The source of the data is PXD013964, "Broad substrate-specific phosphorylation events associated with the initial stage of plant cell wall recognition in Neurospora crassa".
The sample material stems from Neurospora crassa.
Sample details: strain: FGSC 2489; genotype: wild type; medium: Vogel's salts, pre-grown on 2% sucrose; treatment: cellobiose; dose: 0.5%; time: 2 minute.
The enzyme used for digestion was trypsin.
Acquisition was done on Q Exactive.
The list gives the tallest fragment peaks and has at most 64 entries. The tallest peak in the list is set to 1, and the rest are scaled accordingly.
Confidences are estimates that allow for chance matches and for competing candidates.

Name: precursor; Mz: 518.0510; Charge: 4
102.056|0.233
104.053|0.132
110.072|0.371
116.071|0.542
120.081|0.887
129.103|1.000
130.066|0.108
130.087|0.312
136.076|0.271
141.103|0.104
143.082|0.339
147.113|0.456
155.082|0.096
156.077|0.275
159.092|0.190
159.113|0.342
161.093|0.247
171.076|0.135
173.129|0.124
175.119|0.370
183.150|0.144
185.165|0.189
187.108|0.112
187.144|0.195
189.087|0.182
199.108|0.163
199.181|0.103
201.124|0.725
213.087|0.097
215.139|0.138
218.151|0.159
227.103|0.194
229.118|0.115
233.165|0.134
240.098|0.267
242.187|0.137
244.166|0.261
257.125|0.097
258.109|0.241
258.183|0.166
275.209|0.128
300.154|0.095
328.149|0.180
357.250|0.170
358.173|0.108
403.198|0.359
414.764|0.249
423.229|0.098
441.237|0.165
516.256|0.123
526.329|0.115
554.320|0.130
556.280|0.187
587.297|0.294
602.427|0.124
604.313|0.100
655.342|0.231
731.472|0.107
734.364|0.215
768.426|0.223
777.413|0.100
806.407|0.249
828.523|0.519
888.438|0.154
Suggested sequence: STSVPTKNDVLVPETLLKK - highly likely
Mods: none
Calculated mass: 2068.1780 Da
Precursor error: -1.5 ppm
Bond coverage: 6 of 18
From protein: Large ribosomal subunit protein uL30 (rpl-7, Q7SBD5)
Residues: 2-20
Protein's organism: Neurospora crassa
Peak labels: 102.06 [Imm-E], 129.10 [y1-18], 130.09 [y1-17], 147.11 [y1], 161.09 [a2], 171.08 [b2-18], 189.09 [b2], 258.11 [b3-18], 258.18 [y2-17], 275.21 [y2], 414.76 [y7^2+], 602.43 [y5], 731.47 [y6], 828.52 [y7]